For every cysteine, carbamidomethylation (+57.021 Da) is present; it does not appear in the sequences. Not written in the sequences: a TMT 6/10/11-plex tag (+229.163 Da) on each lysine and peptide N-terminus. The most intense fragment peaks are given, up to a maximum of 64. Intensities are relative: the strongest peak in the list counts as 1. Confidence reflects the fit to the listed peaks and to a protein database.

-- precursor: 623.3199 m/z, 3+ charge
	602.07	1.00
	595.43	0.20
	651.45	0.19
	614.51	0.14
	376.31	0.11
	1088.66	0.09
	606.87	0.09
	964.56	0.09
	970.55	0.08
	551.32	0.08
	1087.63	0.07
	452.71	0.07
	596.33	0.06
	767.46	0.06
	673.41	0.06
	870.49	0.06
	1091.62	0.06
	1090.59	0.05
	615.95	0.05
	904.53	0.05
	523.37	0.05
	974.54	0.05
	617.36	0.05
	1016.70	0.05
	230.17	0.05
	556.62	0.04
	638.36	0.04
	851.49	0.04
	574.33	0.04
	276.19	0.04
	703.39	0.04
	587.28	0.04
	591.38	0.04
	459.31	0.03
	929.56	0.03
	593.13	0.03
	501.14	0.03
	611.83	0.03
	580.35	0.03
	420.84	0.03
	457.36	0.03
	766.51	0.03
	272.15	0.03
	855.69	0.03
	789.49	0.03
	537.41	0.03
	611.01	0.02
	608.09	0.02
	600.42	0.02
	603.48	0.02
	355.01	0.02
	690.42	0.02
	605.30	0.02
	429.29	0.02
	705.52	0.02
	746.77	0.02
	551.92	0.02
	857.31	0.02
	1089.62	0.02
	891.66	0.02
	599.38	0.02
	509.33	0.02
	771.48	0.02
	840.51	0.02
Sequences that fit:
* ALYNCIHEDM(+15.99)K | almost certain, 99%
PTMs: oxidation on M10
Theoretical neutral mass: 1866.9374 Da
Mass error: +0.3 ppm
Matched intensity: 19%
Backbone bonds with an ion: 6 of 10
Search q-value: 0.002
Protein match: Sacsin (SACS, Q9NZJ4)
Observed mass: 1866.938 Da
Order not shown by the fragments: A1-C5
Peak identities:
- 376.31: y1
- 452.71: y5++
- 523.37: y2
- 551.32: b7++
- 606.87: b8-H2O++
- 615.95: b8++
- 638.36: y3
- 767.46: y4
- 851.49: b5
- 904.53: y5
- 964.56: b6

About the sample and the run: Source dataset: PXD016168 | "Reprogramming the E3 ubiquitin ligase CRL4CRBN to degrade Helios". Species sampled: Homo sapiens. Conditions of this sample: run type: fraction series; strain: Jurkat; material: cells; health: T-cell acute lymphoblastic leukemia cell line; time: 4 hours; tmt channels: vehicle (DMSO) x3, ALV1 1 µM, ALV2 1 µM; fraction: 10. The peptides result from digestion with trypsin. The instrument was Orbitrap Fusion Lumos, and the fragmentation method was CID. MS2 resolution: low (0.5 m/z tolerance).